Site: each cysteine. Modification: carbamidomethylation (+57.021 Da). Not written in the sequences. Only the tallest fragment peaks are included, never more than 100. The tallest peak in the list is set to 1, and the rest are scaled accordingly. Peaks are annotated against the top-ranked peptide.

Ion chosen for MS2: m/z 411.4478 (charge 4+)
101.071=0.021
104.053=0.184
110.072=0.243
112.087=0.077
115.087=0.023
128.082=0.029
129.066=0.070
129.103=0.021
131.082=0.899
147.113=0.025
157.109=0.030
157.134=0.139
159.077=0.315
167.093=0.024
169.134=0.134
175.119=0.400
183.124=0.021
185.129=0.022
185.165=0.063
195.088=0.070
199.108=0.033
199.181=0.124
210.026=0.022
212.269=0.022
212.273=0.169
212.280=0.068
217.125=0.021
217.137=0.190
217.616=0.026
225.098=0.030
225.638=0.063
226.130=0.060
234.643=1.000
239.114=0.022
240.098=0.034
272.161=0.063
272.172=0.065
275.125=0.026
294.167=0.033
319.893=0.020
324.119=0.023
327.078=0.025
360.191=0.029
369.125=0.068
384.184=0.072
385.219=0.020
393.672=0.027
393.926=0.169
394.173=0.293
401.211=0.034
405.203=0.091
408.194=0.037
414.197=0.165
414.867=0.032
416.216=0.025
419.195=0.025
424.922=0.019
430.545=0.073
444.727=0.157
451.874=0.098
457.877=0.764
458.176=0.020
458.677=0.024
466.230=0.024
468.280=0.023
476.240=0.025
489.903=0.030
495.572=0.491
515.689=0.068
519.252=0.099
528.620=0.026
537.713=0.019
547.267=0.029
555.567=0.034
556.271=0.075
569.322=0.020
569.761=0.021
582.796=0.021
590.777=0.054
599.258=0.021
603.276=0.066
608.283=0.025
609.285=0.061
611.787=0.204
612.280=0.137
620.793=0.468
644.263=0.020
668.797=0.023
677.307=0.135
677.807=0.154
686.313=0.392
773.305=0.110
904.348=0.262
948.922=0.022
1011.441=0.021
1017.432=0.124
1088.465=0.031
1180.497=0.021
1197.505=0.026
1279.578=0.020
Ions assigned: 104.05 (M immonium), 110.07 (H immonium), 112.09 (R-NH3 immonium), 131.08 (a2), 157.11 (y1-H2O), 157.13 (int(AI-CO)), 159.08 (b2), 175.12 (y1), 185.13 (int(AI)), 226.13 (y3-NH3++), 234.64 (y3++), 272.16 (b3), 294.17 (int(HR)), 414.20 (y9+++), 457.88 (y10+++), 468.28 (y3), 495.57 (y11+++), 519.25 (y12+++), 547.27 (y8-H2O++), 556.27 (y8++), 611.79 (y9-H2O++), 612.28 (y9-NH3++), 620.79 (y9++), 677.31 (y10-H2O++), 677.81 (y10-NH3++), 686.31 (y10++)
Potential peptides: {"SAIMEENERDHRR": "99%"}
PTMs: none
Calculated mass: 1641.7642 Da
Share of listed intensity explained: 62%
Cleavages seen: 7 of 12
From protein: Zinc finger and BTB domain-containing protein 1 (ZBTB1, Q9Y2K1)
Protein positions: 564-576
Organism: Homo sapiens
Neutral mass: 1641.762 Da
Stretches of unproven order: E6-D10, H11-R12

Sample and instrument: The sample comes from Homo sapiens. Conditions of this sample: strain: U2OS; material: cells; method: Q Exactive HF. The digesting enzyme was trypsin. The data were collected using HCD fragmentation.